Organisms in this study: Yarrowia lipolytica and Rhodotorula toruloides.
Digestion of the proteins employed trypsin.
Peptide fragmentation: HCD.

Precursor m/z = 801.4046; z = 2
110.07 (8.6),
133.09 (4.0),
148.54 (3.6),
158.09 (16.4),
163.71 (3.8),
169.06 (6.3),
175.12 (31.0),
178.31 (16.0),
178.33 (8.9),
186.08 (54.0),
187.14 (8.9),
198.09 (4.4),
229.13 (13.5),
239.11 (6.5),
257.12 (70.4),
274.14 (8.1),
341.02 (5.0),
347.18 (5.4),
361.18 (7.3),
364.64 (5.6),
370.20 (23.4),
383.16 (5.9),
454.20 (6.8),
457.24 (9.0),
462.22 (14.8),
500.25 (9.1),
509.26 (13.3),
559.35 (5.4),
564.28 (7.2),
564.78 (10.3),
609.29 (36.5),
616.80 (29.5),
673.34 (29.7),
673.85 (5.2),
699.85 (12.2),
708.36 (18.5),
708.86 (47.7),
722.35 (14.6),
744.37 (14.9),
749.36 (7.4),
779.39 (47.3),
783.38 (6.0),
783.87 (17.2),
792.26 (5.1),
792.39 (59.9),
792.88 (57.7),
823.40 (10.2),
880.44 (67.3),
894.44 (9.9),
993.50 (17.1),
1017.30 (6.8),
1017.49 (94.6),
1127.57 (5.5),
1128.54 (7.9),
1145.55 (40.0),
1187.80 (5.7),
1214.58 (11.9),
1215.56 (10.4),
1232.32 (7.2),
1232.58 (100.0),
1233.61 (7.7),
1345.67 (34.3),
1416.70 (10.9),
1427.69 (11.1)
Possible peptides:
1) NAALSQHTAVFTADR: 99%
Molecular formula: C68H108N22O23
Monoisotopic mass: 1600.7958 Da
Precursor mass error: -0.7 ppm
Cleavages seen: 13 of 14
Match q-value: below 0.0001
Measured neutral mass: 1600.795 Da
Peptide ends: one end was not made by the enzyme
Order not shown by the fragments: A13-D14
Explained peaks: 110.07 is H immonium | 158.09 is a2 | 169.06 is b2-NH3 | 175.12 is y1 | 186.08 is b2 | 229.13 is a3 | 239.11 is b3-H2O | 257.12 is b3 | 361.18 is y3 | 370.20 is b4 | 454.20 is internal SQHT | 457.24 is b5 | 462.22 is y4 | 500.25 is y9-H2O(2+) | 509.26 is y9(2+) | 564.28 is y10-H2O(2+) | 564.78 is y10-NH3(2+) | 609.29 is y5 | 616.80 is y11(2+) | 673.34 is y12(2+) | 699.85 is y13-H2O(2+) | 708.36 is y6 | 708.86 is y13(2+) | 722.35 is b7 | 744.37 is y14(2+) | 779.39 is y7 | 792.39 is prec-H2O(2+) | 792.88 is prec-NH3(2+) | 823.40 is b8 | 880.44 is y8 | 894.44 is b9 | 993.50 is b10 | 1017.49 is y9 | 1127.57 is y10-H2O | 1128.54 is y10-NH3 | 1145.55 is y10 | 1214.58 is y11-H2O | 1215.56 is y11-NH3 | 1232.58 is y11 | 1345.67 is y12 | 1416.70 is y13 | 1427.69 is b14